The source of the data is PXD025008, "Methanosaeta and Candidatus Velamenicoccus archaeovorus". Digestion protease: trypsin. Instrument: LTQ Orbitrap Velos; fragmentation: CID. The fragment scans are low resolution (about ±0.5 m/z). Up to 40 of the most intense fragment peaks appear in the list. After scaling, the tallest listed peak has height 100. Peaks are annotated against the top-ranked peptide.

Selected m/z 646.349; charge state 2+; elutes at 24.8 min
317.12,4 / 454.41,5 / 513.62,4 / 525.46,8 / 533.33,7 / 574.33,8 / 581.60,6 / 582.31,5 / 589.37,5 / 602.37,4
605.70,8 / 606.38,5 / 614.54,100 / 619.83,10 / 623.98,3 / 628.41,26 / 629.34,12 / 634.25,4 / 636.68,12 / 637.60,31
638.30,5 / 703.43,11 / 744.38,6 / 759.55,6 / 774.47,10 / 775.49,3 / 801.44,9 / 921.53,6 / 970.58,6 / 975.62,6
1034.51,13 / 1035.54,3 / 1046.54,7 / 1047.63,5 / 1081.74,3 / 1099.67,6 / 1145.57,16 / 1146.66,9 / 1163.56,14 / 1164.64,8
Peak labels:
637.60: precursor-H2O^2+
628.41: y6-H2O or b6-H2O
1145.57: b11
1163.56: y11
1034.51: y10
703.43: y7
774.47: y8
1146.66: b11 isotope
1164.64: y11 isotope
1046.54: b10
533.33: y5
975.62: b9
921.53: y9
759.55: b7
582.31: y11^2+
589.37: b5
1047.63: b10 isotope
317.12: y3
775.49: y8 isotope
1035.54: y10 isotope
Sequences that fit:
  KELM(ox)AGLSEAVK, probability 0.99
PTMs: oxidation on M4; Elemental formula: C55H98N14O19S; Monoisotopic mass: 1290.6853 Da; Intensity explained: 47%; Neutral mass: 1290.683 Da; Order taken from the database: G6-L7, S8-E9